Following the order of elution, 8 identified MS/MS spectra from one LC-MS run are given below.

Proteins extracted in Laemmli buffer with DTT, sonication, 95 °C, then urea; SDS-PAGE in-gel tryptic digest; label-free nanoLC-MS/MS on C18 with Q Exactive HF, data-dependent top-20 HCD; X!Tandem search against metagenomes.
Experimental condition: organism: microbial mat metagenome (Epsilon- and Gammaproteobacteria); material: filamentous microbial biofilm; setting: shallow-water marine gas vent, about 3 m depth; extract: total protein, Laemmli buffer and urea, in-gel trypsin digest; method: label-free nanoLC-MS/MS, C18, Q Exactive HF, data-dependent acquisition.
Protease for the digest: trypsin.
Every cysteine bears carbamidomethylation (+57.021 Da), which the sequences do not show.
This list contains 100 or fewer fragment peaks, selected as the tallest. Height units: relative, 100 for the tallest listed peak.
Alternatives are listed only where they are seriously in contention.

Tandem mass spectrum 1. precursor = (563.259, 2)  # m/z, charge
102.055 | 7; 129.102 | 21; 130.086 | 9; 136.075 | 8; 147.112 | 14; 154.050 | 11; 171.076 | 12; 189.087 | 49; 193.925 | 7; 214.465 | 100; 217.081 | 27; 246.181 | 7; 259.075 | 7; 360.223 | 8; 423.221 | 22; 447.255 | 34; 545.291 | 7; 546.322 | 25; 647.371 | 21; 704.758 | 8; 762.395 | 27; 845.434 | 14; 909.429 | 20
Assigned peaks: 147.112 -> y(1)+ +K | 246.181 -> y(2)+ +V | 360.223 -> y(3)+ +N | 447.255 -> y(4)+ +S | 546.322 -> y(5)+ +V | 647.371 -> y(6)+ +T | 762.395 -> y(7)+ +D | 909.429 -> y(8)+ +M(+15.99) | 217.081 -> b(2)+ +SE | 129.102 -> y(1)-H2O+ | 130.086 -> y(1)-NH3+ | 845.434 -> y(8)-CH4SO+ | 189.087 -> a(2)+ | 102.055 -> E immonium
Likeliest peptide: SEM(+15.99)DTVSNVK (confidence 99%)
Theoretical neutral mass: 1124.5020 Da | Observed mass: 1124.503 Da

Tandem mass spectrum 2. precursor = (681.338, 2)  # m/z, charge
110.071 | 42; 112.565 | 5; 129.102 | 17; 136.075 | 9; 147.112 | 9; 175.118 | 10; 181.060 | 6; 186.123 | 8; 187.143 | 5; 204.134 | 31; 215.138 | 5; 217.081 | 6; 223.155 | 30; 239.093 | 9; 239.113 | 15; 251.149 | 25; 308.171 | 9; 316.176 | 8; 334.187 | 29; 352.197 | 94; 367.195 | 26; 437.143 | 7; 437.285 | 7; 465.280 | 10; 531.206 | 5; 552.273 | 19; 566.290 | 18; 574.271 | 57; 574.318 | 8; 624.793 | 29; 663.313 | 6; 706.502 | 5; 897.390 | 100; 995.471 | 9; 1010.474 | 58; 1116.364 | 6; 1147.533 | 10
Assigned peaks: 147.112 -> y(1)+ +K | 204.134 -> y(2)+ +G | 367.195 -> y(3)+ +Y | 552.273 -> y(6)+ +GGA | 897.390 -> y(9)+ +SEE | 1010.474 -> y(10)+ +I | 1147.533 -> y(11)+ +H | 574.271 -> y(11)++ | 624.793 -> y(12)++ +T | 215.138 -> b(2)+ +IT | 352.197 -> b(3)+ +H | 465.280 -> b(4)+ +I | 995.471 -> b(10)+ | 129.102 -> y(1)-H2O+ | 186.123 -> y(2)-H2O+ | 334.187 -> b(3)-H2O+ | 187.143 -> a(2)+ | 437.285 -> a(4)+ | 217.081 -> int. SE | 223.155 -> int. HI-CO | 239.113 -> int. TH | 251.149 -> int. HI | 110.071 -> H immonium | 136.075 -> Y immonium
Likeliest peptide: ITHISEEGGAYGK (confidence 99%)
Theoretical neutral mass: 1360.6623 Da | Observed mass: 1360.661 Da

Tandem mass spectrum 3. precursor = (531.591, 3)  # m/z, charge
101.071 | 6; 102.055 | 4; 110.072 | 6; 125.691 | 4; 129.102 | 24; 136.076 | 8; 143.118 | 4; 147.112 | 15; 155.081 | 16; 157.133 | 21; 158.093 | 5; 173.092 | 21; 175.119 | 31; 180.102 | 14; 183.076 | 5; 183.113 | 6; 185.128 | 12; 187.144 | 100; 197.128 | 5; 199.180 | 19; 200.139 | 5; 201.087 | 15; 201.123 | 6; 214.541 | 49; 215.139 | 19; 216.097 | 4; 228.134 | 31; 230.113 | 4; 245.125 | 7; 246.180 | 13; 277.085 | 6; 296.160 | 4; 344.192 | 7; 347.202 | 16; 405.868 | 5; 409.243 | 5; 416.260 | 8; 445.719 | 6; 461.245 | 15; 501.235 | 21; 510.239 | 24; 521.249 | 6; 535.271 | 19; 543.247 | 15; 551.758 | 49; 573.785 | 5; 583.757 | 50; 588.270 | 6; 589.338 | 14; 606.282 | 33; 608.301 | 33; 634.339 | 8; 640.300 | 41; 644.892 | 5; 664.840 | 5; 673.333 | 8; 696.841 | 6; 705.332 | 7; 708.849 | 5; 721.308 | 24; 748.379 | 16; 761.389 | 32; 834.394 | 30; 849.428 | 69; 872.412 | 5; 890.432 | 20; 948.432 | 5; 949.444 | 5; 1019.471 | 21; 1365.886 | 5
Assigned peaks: 175.119 -> y(1)+ +R | 347.202 -> y(3)+ +AT | 461.245 -> y(4)+ +N | 589.338 -> y(5)+ +K | 761.389 -> y(7)+ +GD | 890.432 -> y(8)+ +E | 445.719 -> y(8)++ | 1019.471 -> y(9)+ +E | 510.239 -> y(9)++ | 583.757 -> y(10)++ +M(+15.99) | 640.300 -> y(11)++ +L | 696.841 -> y(12)++ +L | 201.087 -> b(2)+ +EA | 158.093 -> y(1)-NH3+ | 872.412 -> y(8)-H2O+ | 501.235 -> y(9)-H2O++ | 551.758 -> y(10)-CH4SO++ | 608.301 -> y(11)-CH4SO++ | 664.840 -> y(12)-CH4SO++ | 183.076 -> b(2)-H2O+ | 296.160 -> b(3)-H2O+ | 409.243 -> b(4)-H2O+ | 102.055 -> a(1)+ | 173.092 -> a(2)+
Likeliest peptide: EALLM(+15.99)EEGDKNATR (confidence 99%)
Theoretical neutral mass: 1591.7512 Da | Observed mass: 1591.751 Da

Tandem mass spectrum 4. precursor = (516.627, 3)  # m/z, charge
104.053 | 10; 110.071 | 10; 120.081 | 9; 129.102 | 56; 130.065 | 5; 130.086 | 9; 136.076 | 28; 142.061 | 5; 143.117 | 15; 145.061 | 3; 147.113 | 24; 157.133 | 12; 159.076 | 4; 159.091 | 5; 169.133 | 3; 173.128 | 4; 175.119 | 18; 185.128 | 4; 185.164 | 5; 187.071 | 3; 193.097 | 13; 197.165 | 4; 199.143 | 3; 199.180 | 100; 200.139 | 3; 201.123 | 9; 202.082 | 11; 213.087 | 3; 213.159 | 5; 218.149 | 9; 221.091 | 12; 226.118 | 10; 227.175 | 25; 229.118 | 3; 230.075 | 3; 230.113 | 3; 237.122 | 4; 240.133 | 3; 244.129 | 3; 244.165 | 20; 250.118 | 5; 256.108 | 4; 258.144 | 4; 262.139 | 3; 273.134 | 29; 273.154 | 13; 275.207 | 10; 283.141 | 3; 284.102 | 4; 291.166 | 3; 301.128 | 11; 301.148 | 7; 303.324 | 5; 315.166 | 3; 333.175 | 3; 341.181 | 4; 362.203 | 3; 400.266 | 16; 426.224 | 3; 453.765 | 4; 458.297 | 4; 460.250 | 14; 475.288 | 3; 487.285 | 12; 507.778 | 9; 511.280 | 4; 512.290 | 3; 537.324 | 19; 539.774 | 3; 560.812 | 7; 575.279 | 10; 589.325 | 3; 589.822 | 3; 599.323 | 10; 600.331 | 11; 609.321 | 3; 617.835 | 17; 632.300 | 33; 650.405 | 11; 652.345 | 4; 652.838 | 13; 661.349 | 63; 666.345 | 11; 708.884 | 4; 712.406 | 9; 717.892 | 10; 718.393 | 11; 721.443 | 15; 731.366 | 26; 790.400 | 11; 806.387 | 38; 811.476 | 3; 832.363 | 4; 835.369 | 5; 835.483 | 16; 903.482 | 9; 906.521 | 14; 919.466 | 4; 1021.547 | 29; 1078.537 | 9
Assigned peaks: 147.113 -> y(1)+ +K | 244.165 -> y(2)+ +P | 400.266 -> y(3)+ +R | 537.324 -> y(4)+ +H | 650.405 -> y(5)+ +L | 721.443 -> y(6)+ +A | 835.483 -> y(7)+ +N | 906.521 -> y(8)+ +A | 453.765 -> y(8)++ | 1021.547 -> y(9)+ +D | 511.280 -> y(9)++ | 560.812 -> y(10)++ +V | 589.325 -> y(11)++ +G | 617.835 -> y(12)++ +G | 213.159 -> b(2)+ +VL | 129.102 -> y(1)-H2O+ | 130.086 -> y(1)-NH3+ | 609.321 -> y(12)-NH3++ | 185.164 -> a(2)+ | 315.166 -> int. TGGV | 110.071 -> H immonium | 589.822 -> y(11)++ iso1
Likeliest peptide: VLTGGVDANALHRPK (confidence 99%)
Theoretical neutral mass: 1546.8580 Da | Observed mass: 1546.859 Da

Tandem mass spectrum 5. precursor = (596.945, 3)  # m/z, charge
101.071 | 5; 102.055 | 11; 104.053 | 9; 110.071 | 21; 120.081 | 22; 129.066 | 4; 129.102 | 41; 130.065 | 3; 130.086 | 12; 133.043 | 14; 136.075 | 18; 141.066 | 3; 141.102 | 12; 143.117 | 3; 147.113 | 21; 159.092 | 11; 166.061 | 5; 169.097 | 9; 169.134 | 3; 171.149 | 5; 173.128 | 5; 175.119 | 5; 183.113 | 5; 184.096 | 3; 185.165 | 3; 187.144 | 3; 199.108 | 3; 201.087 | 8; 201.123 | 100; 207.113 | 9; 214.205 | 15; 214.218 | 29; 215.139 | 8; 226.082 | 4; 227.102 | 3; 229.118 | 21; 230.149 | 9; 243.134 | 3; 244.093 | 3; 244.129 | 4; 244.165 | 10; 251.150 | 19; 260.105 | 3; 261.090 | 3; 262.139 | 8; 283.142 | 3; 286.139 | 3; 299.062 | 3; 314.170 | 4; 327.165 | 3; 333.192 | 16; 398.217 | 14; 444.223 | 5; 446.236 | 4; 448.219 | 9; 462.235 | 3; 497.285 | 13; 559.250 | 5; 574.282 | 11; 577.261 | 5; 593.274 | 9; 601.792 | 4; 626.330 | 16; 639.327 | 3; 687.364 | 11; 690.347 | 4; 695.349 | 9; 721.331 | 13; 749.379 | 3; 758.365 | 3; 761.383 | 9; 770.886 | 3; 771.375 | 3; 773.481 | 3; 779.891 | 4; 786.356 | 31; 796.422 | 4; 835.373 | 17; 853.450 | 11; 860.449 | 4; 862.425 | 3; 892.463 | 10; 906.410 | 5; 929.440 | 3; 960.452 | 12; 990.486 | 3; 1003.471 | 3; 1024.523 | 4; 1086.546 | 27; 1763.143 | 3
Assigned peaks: 147.113 -> y(1)+ +K | 333.192 -> y(2)+ +W | 462.235 -> y(3)+ +E | 593.274 -> y(4)+ +M | 721.331 -> y(6)+ +GA | 835.373 -> y(7)+ +N | 906.410 -> y(8)+ +A | 1003.471 -> y(9)+ +P | 559.250 -> y(14)+++ | 251.150 -> b(2)+ +IH | 398.217 -> b(3)+ +F | 497.285 -> b(4)+ +V | 626.330 -> b(5)+ +E | 786.356 -> b(6)+ +C | 129.102 -> y(1)-H2O+ | 130.086 -> y(1)-NH3+ | 444.223 -> y(3)-H2O+ | 758.365 -> a(6)+ | 260.105 -> int. GAM | 283.142 -> int. PAN | 102.055 -> E immonium | 104.053 -> M immonium | 110.071 -> H immonium | 120.081 -> F immonium | 133.043 -> C(cam) immonium | 159.092 -> W immonium
Likeliest peptide: IHFVECPANGAMEWK (confidence 99%)
Theoretical neutral mass: 1787.8123 Da | Observed mass: 1787.813 Da

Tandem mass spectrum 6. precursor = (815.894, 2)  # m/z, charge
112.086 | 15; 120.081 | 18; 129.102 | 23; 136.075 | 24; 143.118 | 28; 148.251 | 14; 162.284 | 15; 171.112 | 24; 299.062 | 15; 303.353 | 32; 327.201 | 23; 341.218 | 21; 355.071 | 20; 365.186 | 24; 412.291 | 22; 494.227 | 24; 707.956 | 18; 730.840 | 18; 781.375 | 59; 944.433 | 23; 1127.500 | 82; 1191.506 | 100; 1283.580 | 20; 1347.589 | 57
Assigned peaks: 365.186 -> y(3)+ +M(+15.99)AK | 494.227 -> y(4)+ +E | 781.375 -> y(7)+ +SSI | 944.433 -> y(8)+ +Y | 1191.506 -> y(10)+ +SC | 1347.589 -> y(12)+ +GV | 730.840 -> y(13)++ +I | 171.112 -> b(2)+ +GI | 341.218 -> b(4)+ +IG | 129.102 -> y(1)-H2O+ | 1127.500 -> y(10)-CH4SO+ | 143.118 -> a(2)+ | 136.075 -> Y immonium
Likeliest peptide: GIIGVSCYSSIEM(+15.99)AK (confidence 99%)
Theoretical neutral mass: 1629.7742 Da | Observed mass: 1629.773 Da

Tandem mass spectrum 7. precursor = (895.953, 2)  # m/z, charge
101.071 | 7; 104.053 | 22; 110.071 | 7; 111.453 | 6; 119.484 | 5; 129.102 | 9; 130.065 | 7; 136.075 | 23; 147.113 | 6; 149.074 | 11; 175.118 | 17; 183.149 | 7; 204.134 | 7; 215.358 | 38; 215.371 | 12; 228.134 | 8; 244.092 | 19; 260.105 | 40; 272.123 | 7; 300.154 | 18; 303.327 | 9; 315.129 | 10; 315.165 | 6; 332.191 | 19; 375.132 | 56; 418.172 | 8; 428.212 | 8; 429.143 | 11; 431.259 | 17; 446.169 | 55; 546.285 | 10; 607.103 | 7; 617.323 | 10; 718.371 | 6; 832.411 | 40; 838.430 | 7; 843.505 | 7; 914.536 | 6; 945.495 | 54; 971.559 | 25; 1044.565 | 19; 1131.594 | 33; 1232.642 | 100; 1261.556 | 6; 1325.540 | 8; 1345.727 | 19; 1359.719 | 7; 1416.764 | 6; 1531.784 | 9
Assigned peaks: 147.113 -> y(1)+ +K | 204.134 -> y(2)+ +G | 332.191 -> y(3)+ +Q | 431.259 -> y(4)+ +V | 546.285 -> y(5)+ +D | 617.323 -> y(6)+ +A | 718.371 -> y(7)+ +T | 832.411 -> y(8)+ +N | 945.495 -> y(9)+ +I | 1044.565 -> y(10)+ +V | 1131.594 -> y(11)+ +S | 1232.642 -> y(12)+ +T | 1345.727 -> y(13)+ +I | 1416.764 -> y(14)+ +A | 1531.784 -> y(15)+ +D | 260.105 -> b(2)+ +MQ | 375.132 -> b(3)+ +D | 446.169 -> b(4)+ +A | 129.102 -> y(1)-H2O+ | 315.165 -> y(3)-NH3+ | 429.143 -> b(4)-NH3+ | 418.172 -> a(4)+ | 228.134 -> int. IN | 244.092 -> int. QD | 300.154 -> int. DAI | 315.129 -> int. QDA | 428.212 -> int. QDAI | 101.071 -> Q immonium | 104.053 -> M immonium
Likeliest peptide: MQDAITSVINTADVQGK (confidence 99%)
Theoretical neutral mass: 1789.8880 Da | Observed mass: 1789.891 Da

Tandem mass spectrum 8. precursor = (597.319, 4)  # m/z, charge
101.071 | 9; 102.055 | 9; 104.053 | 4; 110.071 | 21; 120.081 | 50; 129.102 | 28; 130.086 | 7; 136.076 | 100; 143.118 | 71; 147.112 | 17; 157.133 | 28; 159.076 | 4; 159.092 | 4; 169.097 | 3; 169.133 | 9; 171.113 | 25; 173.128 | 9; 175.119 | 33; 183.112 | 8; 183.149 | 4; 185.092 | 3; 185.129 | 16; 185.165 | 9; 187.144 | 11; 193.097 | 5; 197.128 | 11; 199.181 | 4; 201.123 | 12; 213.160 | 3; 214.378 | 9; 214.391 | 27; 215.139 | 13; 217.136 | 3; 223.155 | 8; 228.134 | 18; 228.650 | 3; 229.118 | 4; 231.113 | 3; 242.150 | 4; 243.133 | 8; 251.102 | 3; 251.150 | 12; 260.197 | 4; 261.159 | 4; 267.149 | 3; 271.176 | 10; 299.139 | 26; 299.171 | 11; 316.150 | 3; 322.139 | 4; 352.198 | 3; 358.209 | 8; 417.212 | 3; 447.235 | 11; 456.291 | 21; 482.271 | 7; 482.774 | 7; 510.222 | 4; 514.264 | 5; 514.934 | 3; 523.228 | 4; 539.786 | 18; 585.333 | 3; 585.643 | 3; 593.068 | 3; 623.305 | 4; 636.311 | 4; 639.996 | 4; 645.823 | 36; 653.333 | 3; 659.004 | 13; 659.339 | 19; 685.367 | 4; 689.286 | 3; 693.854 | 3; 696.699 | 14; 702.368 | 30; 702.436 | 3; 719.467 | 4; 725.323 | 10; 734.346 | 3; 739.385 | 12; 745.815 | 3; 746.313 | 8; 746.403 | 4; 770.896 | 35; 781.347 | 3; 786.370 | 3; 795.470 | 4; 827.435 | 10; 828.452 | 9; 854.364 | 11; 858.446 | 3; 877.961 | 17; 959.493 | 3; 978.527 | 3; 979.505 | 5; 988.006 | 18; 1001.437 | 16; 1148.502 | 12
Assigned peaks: 175.119 -> y(1)+ +R | 719.467 -> y(5)+ | 482.271 -> y(7)++ +ED | 539.786 -> y(8)++ +D | 645.823 -> y(10)++ +PD | 702.368 -> y(11)++ +L | 770.896 -> y(12)++ +H | 514.264 -> y(12)+++ | 827.435 -> y(13)++ +L | 877.961 -> y(14)++ +T | 585.643 -> y(14)+++ | 959.493 -> y(15)++ +Y | 639.996 -> y(15)+++ | 988.006 -> y(16)++ +G | 659.004 -> y(16)+++ | 696.699 -> y(17)+++ +L | 739.385 -> y(19)+++ +GA | 171.113 -> b(2)+ +GL | 228.134 -> b(3)+ +G | 299.171 -> b(4)+ +A | 702.436 -> y(5)-NH3+ | 693.854 -> y(11)-NH3++ | 143.118 -> a(2)+ | 271.176 -> a(4)+ | 157.133 -> int. AL-CO | 185.129 -> int. AL | 187.144 -> int. TL-CO | 197.128 -> int. TL-H2O | 215.139 -> int. TL | 223.155 -> int. LH-CO | 242.150 -> int. LGA | 251.150 -> int. LH | 261.159 -> int. FL | 322.139 -> int. GYT | 352.198 -> int. TLH | 102.055 -> E immonium | 110.071 -> H immonium | 120.081 -> F immonium | 136.076 -> Y immonium | 482.774 -> y(7)++ iso1 | 659.339 -> y(16)+++ iso1
Likeliest peptide: GLGALGYTLHLPDDEDRFLKR (confidence 99%)
Theoretical neutral mass: 2385.2441 Da | Observed mass: 2385.247 Da